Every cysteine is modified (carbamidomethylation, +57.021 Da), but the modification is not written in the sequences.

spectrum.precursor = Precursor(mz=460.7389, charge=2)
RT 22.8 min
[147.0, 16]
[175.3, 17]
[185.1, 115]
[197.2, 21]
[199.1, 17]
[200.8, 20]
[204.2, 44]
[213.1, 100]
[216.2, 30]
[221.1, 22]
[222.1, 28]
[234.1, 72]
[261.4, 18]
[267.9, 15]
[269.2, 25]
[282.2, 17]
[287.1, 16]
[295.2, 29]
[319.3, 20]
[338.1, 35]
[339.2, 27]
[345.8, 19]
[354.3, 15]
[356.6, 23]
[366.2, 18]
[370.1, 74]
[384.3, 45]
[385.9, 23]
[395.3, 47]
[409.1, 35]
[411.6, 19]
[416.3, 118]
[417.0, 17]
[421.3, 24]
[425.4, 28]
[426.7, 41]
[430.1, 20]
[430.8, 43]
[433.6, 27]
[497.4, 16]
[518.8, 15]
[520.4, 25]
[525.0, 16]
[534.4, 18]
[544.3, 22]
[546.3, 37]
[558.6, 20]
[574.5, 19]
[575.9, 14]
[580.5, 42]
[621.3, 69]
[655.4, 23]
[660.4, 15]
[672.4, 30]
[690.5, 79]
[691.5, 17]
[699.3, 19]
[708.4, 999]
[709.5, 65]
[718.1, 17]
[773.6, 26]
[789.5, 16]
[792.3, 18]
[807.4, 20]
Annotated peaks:
185.1 a2
204.2 y2
213.1 b2
621.3 y6
708.4 y7
709.5 y7 isotope
807.4 y8
Interpretation: LVSSSQDGK
Estimated confidence: almost certain, 99%
Formula: C37H65N11O16 | Theoretical neutral mass: 919.4611 Da | Mass error: +2.4 ppm | Backbone bonds with an ion: 4 of 8 | Source protein: Guanine nucleotide-binding protein subunit beta-5 (GNB5, A0A3S5ZPL0) | Location: 177-185 | Precursor neutral mass: 919.463 Da

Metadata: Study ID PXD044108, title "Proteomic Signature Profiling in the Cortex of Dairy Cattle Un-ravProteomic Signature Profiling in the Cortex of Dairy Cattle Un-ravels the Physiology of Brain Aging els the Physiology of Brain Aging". Source species: Bos taurus. Recorded for this sample: material: brain cortex; health: healthy; treatment: adult (7-12 years). Cleavage enzyme: trypsin. Fragmentation was carried out by CID, with LTQ Orbitrap as the instrument. MS2 resolution: low (0.5 m/z tolerance).